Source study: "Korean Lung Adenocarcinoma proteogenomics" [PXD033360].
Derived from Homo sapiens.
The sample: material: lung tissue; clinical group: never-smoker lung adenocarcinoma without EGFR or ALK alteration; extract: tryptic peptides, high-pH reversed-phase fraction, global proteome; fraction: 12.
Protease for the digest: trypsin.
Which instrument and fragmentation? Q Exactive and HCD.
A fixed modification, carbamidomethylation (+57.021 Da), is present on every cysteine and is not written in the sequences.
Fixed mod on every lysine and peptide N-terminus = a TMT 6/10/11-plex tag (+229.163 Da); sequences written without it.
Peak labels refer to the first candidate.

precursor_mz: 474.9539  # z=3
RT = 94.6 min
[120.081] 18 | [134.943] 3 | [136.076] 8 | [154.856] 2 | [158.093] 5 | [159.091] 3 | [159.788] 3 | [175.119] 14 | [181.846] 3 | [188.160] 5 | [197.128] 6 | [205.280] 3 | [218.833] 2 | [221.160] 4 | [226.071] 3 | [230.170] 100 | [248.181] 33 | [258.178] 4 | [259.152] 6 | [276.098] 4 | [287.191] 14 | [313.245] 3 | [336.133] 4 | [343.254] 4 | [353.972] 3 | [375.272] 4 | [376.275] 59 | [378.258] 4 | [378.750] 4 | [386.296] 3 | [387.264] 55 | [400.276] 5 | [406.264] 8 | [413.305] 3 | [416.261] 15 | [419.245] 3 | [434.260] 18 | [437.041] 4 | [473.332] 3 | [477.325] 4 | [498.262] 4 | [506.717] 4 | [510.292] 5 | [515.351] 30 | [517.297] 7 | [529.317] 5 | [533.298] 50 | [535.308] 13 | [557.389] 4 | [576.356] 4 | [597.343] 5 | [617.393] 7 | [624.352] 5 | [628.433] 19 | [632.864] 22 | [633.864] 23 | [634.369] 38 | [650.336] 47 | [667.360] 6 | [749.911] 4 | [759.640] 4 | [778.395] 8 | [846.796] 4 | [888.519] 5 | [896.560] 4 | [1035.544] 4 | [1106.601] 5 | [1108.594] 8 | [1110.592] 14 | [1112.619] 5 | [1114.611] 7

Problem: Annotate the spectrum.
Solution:
y(1) 376.28
y(4)²⁺ 387.26
b(1) 287.19
b(2) 434.26
b(3) 535.31
b(4) 650.34
b(5) 778.40
y(2)-NH3 515.35
y(2)-NH3²⁺ 258.18
y(3)-NH3 628.43
y(4)-NH3²⁺ 378.75
b(3)-H2O 517.30
a(2) 406.26
immonium F 120.08
intact tag 230.17

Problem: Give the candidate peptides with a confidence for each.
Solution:
#1 GFTDQLRK: 98%

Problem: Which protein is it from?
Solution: Protein argonaute-3 (AGO3, Q9H9G7), residues 470 to 477.